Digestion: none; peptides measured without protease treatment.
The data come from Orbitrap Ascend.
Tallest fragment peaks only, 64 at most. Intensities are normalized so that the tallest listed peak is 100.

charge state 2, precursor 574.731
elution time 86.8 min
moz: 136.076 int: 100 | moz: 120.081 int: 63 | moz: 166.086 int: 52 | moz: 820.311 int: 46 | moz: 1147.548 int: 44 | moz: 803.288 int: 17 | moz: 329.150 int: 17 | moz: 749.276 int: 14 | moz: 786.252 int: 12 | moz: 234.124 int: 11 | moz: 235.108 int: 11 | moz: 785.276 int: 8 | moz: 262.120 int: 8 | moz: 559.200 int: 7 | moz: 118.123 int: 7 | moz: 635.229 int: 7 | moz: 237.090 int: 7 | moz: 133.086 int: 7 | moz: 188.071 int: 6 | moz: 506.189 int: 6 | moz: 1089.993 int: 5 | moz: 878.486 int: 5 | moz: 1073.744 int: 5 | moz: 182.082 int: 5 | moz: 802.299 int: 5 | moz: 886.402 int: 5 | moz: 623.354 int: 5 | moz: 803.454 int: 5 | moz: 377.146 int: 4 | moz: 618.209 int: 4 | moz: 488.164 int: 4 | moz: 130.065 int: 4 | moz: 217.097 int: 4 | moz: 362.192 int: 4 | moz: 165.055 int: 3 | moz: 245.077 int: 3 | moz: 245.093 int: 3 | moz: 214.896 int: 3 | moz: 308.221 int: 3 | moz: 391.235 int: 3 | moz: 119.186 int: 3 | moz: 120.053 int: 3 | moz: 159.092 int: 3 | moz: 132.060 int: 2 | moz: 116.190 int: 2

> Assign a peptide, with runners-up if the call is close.
NFDEENAYF
Conf.: confident

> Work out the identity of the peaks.
imm Y at 136.076, imm F at 120.081, y1 at 166.086, b7 at 820.311, b7-NH3 at 803.288, y2 at 329.150, b6 at 749.276, a2 at 234.124, internal-AY at 235.108, b2 at 262.120, b5 at 635.229, b4 at 506.189, b7-H2O at 802.299, b3 at 377.146, b5-NH3 at 618.209, internal-DEEN at 488.164, internal-DE at 245.077, b2-NH3 at 245.093

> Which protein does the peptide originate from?
ATP-dependent RNA helicase DDX42 (DDX42, Q86XP3), residues 68 to 76.